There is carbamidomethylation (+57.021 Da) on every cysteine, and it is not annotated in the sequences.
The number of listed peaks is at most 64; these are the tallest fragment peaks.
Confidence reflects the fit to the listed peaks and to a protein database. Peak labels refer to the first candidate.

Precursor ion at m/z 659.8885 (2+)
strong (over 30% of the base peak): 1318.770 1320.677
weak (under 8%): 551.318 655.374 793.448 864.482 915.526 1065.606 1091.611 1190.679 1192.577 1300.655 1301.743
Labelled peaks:
* 551.318 = y4+
* 793.448 = y6+ +EL
* 864.482 = y7+ +A
* 1091.611 = y9+ +NL
* 1190.679 = y10+ +V
* 655.374 = b6+
* 915.526 = b8+ +LF
* 1318.770 = precursor+
Candidates:
- KVNLAELFK[Lactyl]GK, long shot

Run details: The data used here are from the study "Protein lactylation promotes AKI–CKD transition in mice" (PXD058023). The sample is from Mus musculus. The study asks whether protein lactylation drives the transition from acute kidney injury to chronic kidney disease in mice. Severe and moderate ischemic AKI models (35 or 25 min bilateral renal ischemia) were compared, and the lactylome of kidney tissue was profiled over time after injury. Sample conditions: material: kidney. Proteins were subjected to digestion with trypsin. What were the spectra measured on? timsTOF Pro. Where isotope peaks gave a fragment's charge, it was converted to its singly charged m/z.